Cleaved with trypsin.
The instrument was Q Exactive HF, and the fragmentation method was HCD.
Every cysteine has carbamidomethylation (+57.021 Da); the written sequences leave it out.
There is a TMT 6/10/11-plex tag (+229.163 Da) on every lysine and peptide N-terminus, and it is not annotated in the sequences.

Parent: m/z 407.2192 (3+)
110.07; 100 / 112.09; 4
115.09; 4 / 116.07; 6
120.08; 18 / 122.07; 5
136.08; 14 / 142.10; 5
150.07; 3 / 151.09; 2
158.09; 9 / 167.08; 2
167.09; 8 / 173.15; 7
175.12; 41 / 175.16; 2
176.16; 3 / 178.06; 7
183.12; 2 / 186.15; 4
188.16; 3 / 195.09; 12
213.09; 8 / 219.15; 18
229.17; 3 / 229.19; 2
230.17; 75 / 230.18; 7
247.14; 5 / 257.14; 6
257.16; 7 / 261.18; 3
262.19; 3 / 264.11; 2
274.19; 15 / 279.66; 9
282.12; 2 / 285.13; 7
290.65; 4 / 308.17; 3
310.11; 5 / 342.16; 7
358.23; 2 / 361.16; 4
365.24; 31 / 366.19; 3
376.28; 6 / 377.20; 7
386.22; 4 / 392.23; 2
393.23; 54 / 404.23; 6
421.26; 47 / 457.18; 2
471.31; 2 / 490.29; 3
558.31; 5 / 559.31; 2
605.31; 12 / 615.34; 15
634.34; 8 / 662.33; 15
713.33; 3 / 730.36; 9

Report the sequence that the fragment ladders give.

With m/z 407.2192 and charge 3+, the precursor has a neutral mass of 1218.636 Da.

y series, C-terminal end first, starting from the mass of water plus a proton (19.018):
y1 175.12: +156.10 = R
y2 274.19: +99.07 = V
y3 421.26: +147.07 = F
y4 558.31: +137.05 = H
y5 615.34: +57.03 = G
y6 730.36: +115.02 = perhaps D
From the last y ion up to MH+: 489.28 = a gap (could be L/I + M(+15.99), or P + Y, after taking off the terminal +229.16, in either order)

b series, read from the N-terminus, starting from a proton (1.007):
b1 393.23: +392.22 = Y with the terminal +229.16
b2 490.29: +97.06 = P
b3 605.31: +115.02 = perhaps D
b4 662.33: +57.02 = G

What the steps support is YP<gap 115.02>GHFVR; they leave the rest open.

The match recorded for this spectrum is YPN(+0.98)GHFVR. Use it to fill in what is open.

N(+0.98) accounts for the 115.02 gap (calc. 115.027).
Calculated mass 1218.635 Da; observed 1218.636 Da.

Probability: 0.99
What each peak is: 110.07: imm(H), 112.09: imm(R-17), 120.08: imm(F), 136.08: imm(Y), 158.09: y1-17, 167.09: int. GH-28, 175.12: y1, 195.09: int. GH, 213.09: int. PN(+0.98), 219.15: int. FV-28, 230.17: tag ion, 247.14: int. FV, 257.14: int. HF-28, 257.16: y2-17, 274.19: y2, 279.66: y4^2, 285.13: int. HF, 308.17: y5^2, 310.11: int. N(+0.98)GH, 342.16: int. GHF, 365.24: a1, 393.23: b1, 404.23: y3-17, 421.26: y3, 457.18: int. N(+0.98)GHF, 490.29: b2, 558.31: y4, 605.31: b3, 615.34: y5, 634.34: a4, 662.33: b4, 713.33: y6-17, 730.36: y6